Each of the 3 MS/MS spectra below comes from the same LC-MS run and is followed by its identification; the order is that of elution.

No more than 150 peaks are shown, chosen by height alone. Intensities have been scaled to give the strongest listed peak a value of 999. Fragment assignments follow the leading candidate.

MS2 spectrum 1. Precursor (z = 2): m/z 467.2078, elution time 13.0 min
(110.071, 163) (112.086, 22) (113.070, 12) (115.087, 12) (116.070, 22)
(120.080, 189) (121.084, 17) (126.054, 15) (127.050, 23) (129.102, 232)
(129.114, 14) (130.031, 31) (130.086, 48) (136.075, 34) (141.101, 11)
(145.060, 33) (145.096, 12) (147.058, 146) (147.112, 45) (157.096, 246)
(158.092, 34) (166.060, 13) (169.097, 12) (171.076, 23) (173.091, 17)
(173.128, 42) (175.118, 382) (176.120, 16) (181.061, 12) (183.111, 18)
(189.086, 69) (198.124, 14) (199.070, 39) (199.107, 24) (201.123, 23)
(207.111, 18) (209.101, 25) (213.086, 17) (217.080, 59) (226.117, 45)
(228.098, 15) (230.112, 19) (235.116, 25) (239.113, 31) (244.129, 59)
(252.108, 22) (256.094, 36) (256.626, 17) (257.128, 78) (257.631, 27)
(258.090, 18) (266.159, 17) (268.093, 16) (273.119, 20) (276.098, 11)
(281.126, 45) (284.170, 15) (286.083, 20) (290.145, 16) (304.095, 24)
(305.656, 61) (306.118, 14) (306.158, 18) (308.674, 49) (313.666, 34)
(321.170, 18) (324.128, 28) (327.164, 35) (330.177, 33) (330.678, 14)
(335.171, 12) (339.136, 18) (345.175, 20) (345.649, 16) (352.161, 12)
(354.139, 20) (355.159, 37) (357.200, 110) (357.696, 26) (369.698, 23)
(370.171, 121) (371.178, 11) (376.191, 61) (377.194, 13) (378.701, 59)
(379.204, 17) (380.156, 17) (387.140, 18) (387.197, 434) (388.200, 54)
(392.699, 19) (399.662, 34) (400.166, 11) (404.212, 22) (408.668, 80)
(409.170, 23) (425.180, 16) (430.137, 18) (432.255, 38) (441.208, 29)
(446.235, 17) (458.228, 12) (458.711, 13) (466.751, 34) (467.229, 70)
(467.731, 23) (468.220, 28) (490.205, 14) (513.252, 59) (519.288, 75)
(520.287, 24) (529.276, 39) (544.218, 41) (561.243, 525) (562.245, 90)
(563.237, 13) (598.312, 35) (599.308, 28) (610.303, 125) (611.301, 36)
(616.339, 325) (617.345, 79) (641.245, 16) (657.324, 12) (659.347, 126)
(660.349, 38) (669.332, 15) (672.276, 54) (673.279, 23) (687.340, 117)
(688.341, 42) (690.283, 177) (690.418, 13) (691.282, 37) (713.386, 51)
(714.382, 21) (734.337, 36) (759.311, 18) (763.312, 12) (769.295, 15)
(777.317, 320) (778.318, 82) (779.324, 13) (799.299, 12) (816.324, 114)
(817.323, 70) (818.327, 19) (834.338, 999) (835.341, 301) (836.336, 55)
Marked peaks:
175.118  y1 +R
290.145  y2 +D
387.197  y3 +P
561.243  y4 +C[+71.0371]
281.126  y4++
690.283  y5 +E
345.649  y5++
777.317  y6 +S
834.338  y7 +G
157.096  b2 +VG
244.129  b3 +S
158.092  y1-NH3
273.119  y2-NH3
370.171  y3-NH3
544.218  y4-NH3
672.276  y5-H2O
759.311  y6-H2O
380.156  y6-H2O++
816.324  y7-H2O
408.668  y7-H2O++
226.117  b3-H2O
355.159  b4-H2O
129.102  a2
127.050  internal GS-H2O
145.060  internal GS
189.086  internal SE-CO
199.070  internal SE-H2O
213.086  internal PD
217.080  internal SE
286.083  internal EC[+71.0371]-H2O
304.095  internal EC[+71.0371]
112.086  immonium R-NH3
129.114  immonium R
176.120  y1 iso1
371.178  y3-NH3 iso1
388.200  y3 iso1
409.170  y7-H2O++ iso1
562.245  y4 iso1
673.279  y5-H2O iso1
691.282  y5 iso1
778.318  y6 iso1
779.324  y6 iso2
817.323  y7-H2O iso1
818.327  y7-H2O iso2
835.341  y7 iso1
836.336  y7 iso2
Proposed sequence: VGSEC[+71.0371]PDR - good, 90%
Looks chimeric with: KREDSAPPSSVAR [z=3] - y4 432.255, y5 519.288, y6 616.339, b6 687.340, y7 713.386

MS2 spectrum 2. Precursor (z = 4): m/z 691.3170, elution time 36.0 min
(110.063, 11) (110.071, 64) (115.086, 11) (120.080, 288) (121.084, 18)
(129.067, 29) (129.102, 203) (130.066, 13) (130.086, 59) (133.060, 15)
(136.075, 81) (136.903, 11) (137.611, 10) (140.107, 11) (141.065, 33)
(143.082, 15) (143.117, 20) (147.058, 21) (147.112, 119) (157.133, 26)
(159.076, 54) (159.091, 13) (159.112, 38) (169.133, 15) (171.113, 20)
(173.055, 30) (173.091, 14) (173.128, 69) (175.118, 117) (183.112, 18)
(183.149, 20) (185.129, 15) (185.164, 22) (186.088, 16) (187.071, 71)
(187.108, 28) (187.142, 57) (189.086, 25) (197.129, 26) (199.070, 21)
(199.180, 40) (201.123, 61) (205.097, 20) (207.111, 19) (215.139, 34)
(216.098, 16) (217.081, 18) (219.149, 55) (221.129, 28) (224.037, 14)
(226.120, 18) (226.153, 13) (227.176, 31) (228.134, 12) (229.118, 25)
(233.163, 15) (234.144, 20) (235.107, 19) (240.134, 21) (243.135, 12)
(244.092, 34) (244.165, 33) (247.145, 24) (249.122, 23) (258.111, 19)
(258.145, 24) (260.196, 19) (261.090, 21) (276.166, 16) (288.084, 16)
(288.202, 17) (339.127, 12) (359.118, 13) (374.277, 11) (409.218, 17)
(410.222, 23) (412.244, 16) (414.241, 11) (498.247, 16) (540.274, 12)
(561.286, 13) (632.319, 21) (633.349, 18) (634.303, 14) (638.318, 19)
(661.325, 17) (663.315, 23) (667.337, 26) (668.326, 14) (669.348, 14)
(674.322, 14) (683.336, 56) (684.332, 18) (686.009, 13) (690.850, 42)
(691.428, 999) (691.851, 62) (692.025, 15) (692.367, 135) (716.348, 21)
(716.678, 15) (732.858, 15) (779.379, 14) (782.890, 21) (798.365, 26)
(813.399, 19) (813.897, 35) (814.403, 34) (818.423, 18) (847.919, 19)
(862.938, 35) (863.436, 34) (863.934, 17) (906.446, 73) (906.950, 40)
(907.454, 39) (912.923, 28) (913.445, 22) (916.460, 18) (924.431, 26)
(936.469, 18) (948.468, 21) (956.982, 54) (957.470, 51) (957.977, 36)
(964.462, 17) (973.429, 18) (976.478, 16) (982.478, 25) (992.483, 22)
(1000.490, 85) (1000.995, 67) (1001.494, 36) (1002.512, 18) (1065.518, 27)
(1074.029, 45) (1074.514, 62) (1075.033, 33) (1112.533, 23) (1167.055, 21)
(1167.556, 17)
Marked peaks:
175.118  y1 +R
498.247  y3 +WH
683.336  y5 +GQ
798.365  y6 +D
813.399  y13++
862.938  y14++ +V
906.446  y15++ +S
956.982  y16++ +T
638.318  y16+++
1000.490  y17++ +S
667.337  y17+++
1074.029  y18++ +F
716.348  y18+++
1167.055  y20++ +GE
187.071  b2 +AD
359.118  b4 +DG
948.468  y16-NH3++
1065.518  y18-NH3++
159.076  a2
186.088  internal GAG
244.092  internal DGA
288.084  internal DDG
110.071  immonium H
120.080  immonium F
159.091  immonium W
121.084  immonium F iso1
716.678  y18+++ iso1
813.897  y13++ iso1
814.403  y13++ iso2
863.436  y14++ iso1
863.934  y14++ iso2
906.950  y15++ iso1
907.454  y15++ iso2
1000.995  y17++ iso1
1001.494  y17++ iso2
1167.556  y20++ iso1
Proposed sequence: ADDGAGEFSTSVTRPSVLC[+71.0371]DGQWHR - good, 90%

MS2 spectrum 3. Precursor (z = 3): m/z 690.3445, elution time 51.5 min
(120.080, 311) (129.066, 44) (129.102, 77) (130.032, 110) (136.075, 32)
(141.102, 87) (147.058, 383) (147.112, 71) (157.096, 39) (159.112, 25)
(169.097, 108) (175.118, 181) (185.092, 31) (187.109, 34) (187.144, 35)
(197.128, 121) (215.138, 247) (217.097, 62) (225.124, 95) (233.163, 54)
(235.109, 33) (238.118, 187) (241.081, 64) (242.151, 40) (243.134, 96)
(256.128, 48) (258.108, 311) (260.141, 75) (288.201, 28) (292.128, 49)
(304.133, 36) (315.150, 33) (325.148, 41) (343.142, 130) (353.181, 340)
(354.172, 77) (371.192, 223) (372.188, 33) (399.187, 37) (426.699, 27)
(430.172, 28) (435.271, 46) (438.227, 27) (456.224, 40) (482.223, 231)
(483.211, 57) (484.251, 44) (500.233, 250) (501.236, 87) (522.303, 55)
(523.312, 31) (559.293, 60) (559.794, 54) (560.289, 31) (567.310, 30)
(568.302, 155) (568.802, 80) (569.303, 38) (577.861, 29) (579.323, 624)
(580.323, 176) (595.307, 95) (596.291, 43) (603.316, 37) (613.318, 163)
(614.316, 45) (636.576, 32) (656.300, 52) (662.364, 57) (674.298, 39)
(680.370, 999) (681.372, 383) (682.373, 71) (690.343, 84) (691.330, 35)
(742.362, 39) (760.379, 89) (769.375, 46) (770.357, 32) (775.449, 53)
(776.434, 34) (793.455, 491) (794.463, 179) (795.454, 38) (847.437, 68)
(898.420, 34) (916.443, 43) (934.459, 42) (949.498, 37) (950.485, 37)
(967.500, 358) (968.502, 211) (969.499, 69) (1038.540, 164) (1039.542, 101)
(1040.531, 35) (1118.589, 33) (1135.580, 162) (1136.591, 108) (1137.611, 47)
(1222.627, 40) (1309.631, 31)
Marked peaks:
175.118  y1 +R
288.201  y2 +L
435.271  y3 +F
522.303  y4 +S
579.323  y5 +G
680.370  y6 +T
793.455  y7 +L
967.500  y8 +C[+71.0371]
484.251  y8++
1038.540  y9 +A
1135.580  y10 +P
568.302  y10++
1222.627  y11 +S
243.134  b2 +EI
371.192  b3 +Q
500.233  b4 +E
613.318  b5 +I
760.379  b6 +F
934.459  b8 +SS
662.364  y6-H2O
775.449  y7-H2O
776.434  y7-NH3
949.498  y8-H2O
950.485  y8-NH3
559.293  y10-H2O++
225.124  b2-H2O
353.181  b3-H2O
482.223  b4-H2O
483.211  b4-NH3
595.307  b5-H2O
596.291  b5-NH3
916.443  b8-H2O
215.138  a2
141.102  internal PA-CO
157.096  internal SP-CO
169.097  internal PA
185.092  internal SP
217.097  internal FS-H2O
235.109  internal FS
238.118  internal SPA-H2O
242.151  internal IQ
256.128  internal SPA
258.108  internal QE
292.128  internal GSF
343.142  internal PAC[+71.0371]
430.172  internal SPAC[+71.0371]
456.224  internal PAC[+71.0371]L
120.080  immonium F
501.236  b4 iso1
559.794  y10-H2O++ iso1
568.802  y10++ iso1
569.303  y10++ iso2
580.323  y5 iso1
614.316  b5 iso1
681.372  y6 iso1
682.373  y6 iso2
794.463  y7 iso1
968.502  y8 iso1
969.499  y8 iso2
1039.542  y9 iso1
1136.591  y10 iso1
Proposed sequence: EIQEIFSSPAC[+71.0371]LTGSFLR - good, 90%

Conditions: The sample material stems from Homo sapiens. RIPA lysis, anti-FLAG M2 bead immunoprecipitation, FASP trypsin digestion; nanoLC (C18, 60 min gradient) on Orbitrap Exploris 480 with FAIMS (-40/-60 V), DDA HCD, label-free. Sample details: strain: A549; material: cell lysate immunoprecipitate; genotype: FGFR3 overexpression; extract: anti-FLAG immunoprecipitation. Digestion enzyme: trypsin. For these measurements the instrument was Orbitrap Exploris 480 and fragmentation was done by HCD.